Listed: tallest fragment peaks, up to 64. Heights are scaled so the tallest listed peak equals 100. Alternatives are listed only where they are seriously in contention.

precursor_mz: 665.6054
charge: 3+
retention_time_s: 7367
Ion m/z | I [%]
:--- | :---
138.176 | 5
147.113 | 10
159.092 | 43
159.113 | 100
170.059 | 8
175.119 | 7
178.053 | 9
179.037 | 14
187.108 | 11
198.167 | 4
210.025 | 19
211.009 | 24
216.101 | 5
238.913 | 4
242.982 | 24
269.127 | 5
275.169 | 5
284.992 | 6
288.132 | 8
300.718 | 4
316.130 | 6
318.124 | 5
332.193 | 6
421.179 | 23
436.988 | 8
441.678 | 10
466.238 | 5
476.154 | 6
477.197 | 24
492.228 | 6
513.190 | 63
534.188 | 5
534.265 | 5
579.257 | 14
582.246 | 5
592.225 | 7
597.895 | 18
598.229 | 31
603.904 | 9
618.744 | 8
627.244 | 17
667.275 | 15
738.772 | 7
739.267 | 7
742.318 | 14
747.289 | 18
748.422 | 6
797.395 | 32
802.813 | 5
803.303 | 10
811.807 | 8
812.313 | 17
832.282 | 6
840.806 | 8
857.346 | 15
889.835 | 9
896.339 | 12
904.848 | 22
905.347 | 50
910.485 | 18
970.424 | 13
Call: SVWEC[+57.0215]PIDIDYSC[+57.0215]GGAK + a potassium ion in place of a proton (+37.956 Da) (site open) (very likely, 90%)
Observed mass: 1993.794 Da
Fragment annotation:
  147.113 y1
  159.092 W immonium
  159.113 a2
  187.108 b2
  275.169 y3
  288.132 int WE-CO
  316.130 int WE
  332.193 y4
  477.197 y9-NH3++
  492.228 y5
  579.257 y6
  618.744 y11++
  667.275 y12++
  738.772 y13-NH3++
  742.318 y7
  747.289 y13++
  802.813 y14-H2O++
  803.303 y14-NH3++
  811.807 y14++
  857.346 y8
  896.339 y15-NH3++
  904.848 y15++
  970.424 y9

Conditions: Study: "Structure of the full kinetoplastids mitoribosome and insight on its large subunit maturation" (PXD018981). The study's record names Leishmania tarentolae and Trypanosoma cruzi cruzi. Proteins precipitated in cold ammonium acetate/methanol, digested with trypsin, analysed by nanoLC-MS/MS on a Q Exactive Plus with EASY-nanoLC 1000, label-free. Proteins were digested with trypsin.